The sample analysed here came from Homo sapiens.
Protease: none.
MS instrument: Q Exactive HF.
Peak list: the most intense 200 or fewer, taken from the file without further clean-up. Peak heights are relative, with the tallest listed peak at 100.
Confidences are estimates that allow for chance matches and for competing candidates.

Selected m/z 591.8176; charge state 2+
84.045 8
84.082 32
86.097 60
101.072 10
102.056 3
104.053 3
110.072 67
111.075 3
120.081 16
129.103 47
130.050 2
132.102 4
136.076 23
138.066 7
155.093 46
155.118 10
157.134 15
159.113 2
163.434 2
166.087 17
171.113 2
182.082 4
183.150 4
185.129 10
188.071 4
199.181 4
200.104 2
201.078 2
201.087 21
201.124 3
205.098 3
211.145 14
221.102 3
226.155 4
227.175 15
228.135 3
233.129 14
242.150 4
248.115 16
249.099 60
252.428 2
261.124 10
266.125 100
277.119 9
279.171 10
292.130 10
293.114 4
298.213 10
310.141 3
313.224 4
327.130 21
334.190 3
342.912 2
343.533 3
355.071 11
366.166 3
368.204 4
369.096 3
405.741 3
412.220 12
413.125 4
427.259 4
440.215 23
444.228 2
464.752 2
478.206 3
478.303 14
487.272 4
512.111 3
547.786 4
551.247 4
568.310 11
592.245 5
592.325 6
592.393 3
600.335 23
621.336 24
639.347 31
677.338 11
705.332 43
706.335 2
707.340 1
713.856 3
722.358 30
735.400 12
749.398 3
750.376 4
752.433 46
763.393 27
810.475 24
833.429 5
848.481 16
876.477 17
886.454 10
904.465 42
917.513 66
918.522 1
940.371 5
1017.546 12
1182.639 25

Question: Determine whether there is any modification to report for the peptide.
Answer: The answer is no.

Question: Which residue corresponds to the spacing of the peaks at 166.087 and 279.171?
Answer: The match is leucine or isoleucine (L/I): gap 113.084, residue mass 113.084.

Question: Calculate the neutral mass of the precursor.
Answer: Neutral mass = 2 × (m/z − 1.00728) = 1181.621 Da.

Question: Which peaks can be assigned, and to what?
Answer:
166.087  y1
279.171  y2
478.303  y4
917.513  y8
266.125  b2
478.206  b4
705.332  b6
833.429  b7
904.465  b8
1017.546  b9
248.115  b2-H2O
249.099  b2-NH3
886.454  b8-H2O
444.228  b8-NH3^2+
677.338  a6
876.477  a8
157.134  AL-CO internal
185.129  AL internal
228.135  NI internal
313.224  IKA internal
327.130  PDN internal
440.215  PDNI internal
568.310  PDNIK internal
639.347  PDNIKA internal
84.045  Q-NH3 immonium
84.082  K-NH3 immonium
86.097  L/I immonium
101.072  Q immonium
110.072  H immonium
120.081  F immonium
111.075  H immonium isotope
706.335  b6 isotope
707.340  b6 2nd isotope
918.522  y8 isotope

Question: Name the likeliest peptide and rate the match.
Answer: HQPDNIKALF (confidence 99%)

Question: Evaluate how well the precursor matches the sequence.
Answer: Compared with the calculated m/z (591.8169), the error amounts to +1.1 ppm.

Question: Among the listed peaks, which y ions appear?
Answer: y1, y2, y4 and y8.

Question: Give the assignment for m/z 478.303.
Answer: The ion observed at m/z 478.303 is y4. It represents the last 4 residues (KALF), charge 1+.